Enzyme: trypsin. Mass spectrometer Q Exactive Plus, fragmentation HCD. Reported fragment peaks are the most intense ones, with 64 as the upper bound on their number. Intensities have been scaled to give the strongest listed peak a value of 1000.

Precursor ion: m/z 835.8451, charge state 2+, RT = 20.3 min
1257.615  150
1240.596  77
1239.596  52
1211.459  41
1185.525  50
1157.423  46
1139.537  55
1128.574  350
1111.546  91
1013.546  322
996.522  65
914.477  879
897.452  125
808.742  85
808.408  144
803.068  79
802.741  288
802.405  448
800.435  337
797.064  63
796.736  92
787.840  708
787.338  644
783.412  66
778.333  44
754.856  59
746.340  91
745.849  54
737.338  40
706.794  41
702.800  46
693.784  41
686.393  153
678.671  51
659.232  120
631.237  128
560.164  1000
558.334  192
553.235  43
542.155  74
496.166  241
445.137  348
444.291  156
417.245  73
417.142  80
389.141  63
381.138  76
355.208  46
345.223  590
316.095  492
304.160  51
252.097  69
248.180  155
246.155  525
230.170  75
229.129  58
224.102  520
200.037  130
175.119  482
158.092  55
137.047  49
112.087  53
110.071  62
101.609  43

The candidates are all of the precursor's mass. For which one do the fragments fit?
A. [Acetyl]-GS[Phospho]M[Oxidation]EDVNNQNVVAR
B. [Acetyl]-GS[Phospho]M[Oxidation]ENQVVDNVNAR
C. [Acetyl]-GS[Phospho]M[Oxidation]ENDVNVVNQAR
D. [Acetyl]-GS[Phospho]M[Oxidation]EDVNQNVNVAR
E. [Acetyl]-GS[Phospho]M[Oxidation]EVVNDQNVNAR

[Acetyl]-GS[Phospho]M[Oxidation]EDVNNQNVVAR, candidate A.

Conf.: almost certain
Explained peaks: y1 175.12, y2 246.16, y3 345.22, y4 444.29, y5 558.33, y6 686.39, y7 800.44, y8 914.48, y9 1013.55, y10 1128.57, y11 1257.62, y1-NH3 158.09, y2-NH3 229.13, y7-NH3 783.41, y8-NH3 897.45, y9-NH3 996.52, y10-NH3 1111.55, y11-H2O 1239.60, y11-NH3 1240.60, y13-H3PO4++ 737.34, b3-H3PO4 316.10, b4-H3PO4 445.14, b5-H3PO4 560.16, b6-H3PO4 659.23, immonium R-NH3 112.09